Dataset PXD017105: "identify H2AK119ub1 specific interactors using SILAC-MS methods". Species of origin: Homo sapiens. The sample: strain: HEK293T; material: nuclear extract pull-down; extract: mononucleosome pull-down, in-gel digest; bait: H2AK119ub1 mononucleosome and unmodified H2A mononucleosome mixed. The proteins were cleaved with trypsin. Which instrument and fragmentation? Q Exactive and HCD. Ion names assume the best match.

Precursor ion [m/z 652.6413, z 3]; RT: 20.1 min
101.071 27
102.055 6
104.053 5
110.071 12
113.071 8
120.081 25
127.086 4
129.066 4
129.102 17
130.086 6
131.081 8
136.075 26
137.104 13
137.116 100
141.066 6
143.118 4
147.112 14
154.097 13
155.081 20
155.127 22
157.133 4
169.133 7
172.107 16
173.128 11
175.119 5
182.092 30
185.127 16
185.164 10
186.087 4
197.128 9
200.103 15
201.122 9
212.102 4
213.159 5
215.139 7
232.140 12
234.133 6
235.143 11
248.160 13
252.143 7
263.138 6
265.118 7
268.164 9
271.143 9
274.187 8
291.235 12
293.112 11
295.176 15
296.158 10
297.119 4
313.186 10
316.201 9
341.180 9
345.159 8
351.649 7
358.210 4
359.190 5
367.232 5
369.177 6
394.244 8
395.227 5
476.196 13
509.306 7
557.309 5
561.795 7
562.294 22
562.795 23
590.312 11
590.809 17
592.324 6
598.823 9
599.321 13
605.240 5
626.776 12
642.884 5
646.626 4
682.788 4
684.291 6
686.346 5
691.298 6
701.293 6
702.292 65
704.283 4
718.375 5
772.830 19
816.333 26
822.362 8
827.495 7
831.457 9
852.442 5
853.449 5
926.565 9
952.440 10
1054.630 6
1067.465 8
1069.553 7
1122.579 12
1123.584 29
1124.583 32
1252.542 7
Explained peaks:
185.127 y1
345.159 y2
476.196 y3
605.240 y4
702.292 y5
351.649 y5^2
816.333 y6
952.440 y7
1067.465 y8
1252.542 y10
626.776 y10^2
691.298 y11^2
772.830 y12^2
822.362 y13^2
200.103 b2
313.186 b3
682.788 y11-17^2
182.092 b2-18
295.176 b3-18
296.158 b3-17
394.244 b4-18
395.227 b4-17
557.309 b5-18
686.346 b6-18
101.071 a1
172.107 a2
646.626 p-18^3
102.055 immonium E
104.053 immonium M
136.075 immonium Y
Peptide call: QAIVYEGQDK[+8.0142]NPEMC[+57.0215]R[+10.0083] (very strong)
Elemental formula: C68[13C]12H128N18[15N]6O28S2
Calculated mass: 1954.8996 Da
Explained intensity: 35%
Backbone bonds with an ion: 13 of 15
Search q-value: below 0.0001
Residues the ladder does not order: Q1-A2, G7-Q8